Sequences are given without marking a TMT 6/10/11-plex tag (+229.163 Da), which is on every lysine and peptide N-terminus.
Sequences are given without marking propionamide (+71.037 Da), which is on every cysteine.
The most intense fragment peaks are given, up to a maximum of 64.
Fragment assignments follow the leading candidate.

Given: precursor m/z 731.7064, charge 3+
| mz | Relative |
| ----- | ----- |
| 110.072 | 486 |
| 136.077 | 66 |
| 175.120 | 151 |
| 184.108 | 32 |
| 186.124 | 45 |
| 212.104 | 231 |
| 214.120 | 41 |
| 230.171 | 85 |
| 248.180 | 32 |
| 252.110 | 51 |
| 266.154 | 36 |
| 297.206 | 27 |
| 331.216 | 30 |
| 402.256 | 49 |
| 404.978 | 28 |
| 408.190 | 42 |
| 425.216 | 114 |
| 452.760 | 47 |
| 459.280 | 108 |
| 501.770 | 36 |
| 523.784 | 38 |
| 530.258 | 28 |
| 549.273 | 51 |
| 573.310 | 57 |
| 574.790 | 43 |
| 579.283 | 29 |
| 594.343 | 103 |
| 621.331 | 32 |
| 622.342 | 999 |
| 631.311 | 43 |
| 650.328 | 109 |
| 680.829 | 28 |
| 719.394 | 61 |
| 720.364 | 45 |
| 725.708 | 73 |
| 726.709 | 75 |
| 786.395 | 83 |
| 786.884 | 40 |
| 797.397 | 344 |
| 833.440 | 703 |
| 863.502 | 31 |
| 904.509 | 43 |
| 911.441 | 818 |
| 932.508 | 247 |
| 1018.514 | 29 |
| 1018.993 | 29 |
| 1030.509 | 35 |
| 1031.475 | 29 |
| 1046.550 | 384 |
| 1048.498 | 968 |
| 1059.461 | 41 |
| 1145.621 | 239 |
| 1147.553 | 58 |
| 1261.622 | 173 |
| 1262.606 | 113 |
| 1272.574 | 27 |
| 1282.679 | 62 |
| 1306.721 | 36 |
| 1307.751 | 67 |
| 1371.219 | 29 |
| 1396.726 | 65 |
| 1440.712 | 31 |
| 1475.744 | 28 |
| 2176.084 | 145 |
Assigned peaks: y1 +R 175.120, y4 +TSW 549.273, y5 +T 650.328, y6 +F 797.397, y7 +N 911.441, y8 +H 1048.498, y10 +NV 1261.622, y10(2+) 631.311, y13(2+) +PNV 786.395, b1 +T 331.216, b2 +A 402.256, b3 +G 459.280, b4 +Y 622.342, b5 +P 719.394, b6 +N 833.440, b7 +V 932.508, b8 +N 1046.550, b9 +V 1145.621, b10 +H 1282.679, b11 +N 1396.726, y8-17 1031.475, a4 594.343, a7 904.509, parent-18(3+) 725.708, int PN-28 184.108, int NV-28 186.124, int PN 212.104, int NV 214.120, int HN 252.110, int PNVN 425.216, imm H 110.072, imm Y 136.077, tag ion 230.171
Ranking:
1. TAGYPNVNVHNFTTSWR, probability 99%
Chemical formula: C96[13C]4H146N27[15N]O28
Precursor mass error: +0.4 ppm
Matched intensity: 84%
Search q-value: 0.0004
From protein: Spectrin beta chain (Sptbn2, Q68FG2)
Protein positions: 190-206
Order not fixed by the main ion series: T14-W16

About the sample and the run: The material is from Mus musculus. Sample conditions: material: brain myelin; mixed conditions: wild type and FA2H knockout at 6, 13 and 17 months. Proteins were proteolysed with trypsin. Run on LTQ Orbitrap Velos. Fragment m/z values are singly charged equivalents where a charge could be assigned, and as recorded otherwise.